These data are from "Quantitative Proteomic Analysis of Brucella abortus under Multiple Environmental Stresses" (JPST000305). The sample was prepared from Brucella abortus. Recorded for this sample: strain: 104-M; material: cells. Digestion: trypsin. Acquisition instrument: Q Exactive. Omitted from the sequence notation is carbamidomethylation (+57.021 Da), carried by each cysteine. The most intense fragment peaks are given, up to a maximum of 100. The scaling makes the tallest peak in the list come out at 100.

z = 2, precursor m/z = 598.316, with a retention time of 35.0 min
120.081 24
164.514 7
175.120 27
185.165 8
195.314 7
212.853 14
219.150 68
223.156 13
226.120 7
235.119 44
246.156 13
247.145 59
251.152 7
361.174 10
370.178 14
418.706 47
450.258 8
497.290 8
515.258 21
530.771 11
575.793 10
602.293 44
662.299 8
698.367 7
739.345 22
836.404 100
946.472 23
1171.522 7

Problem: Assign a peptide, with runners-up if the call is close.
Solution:
1) FVLPHSPQDR 99%

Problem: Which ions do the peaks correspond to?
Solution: imm. F at 120.081 | y(1) at 175.120 | a(2) at 219.150 | PQ internal at 226.120 | PH internal at 235.119 | b(2) at 247.145 | y(6)-H2O^2 at 361.174 | y(6)^2 at 370.178 | y(7)^2 at 418.706 | y(4) at 515.258 | y(5) at 602.293 | y(6) at 739.345 | y(7) at 836.404

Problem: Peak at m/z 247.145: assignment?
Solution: It is b(2) at m/z 247.145: the first 2 residues (FV), charge 1+.

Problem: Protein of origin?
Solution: D-erythritol 1-phosphate dehydrogenase (eryB, Q2YIQ2), residues 90 to 99.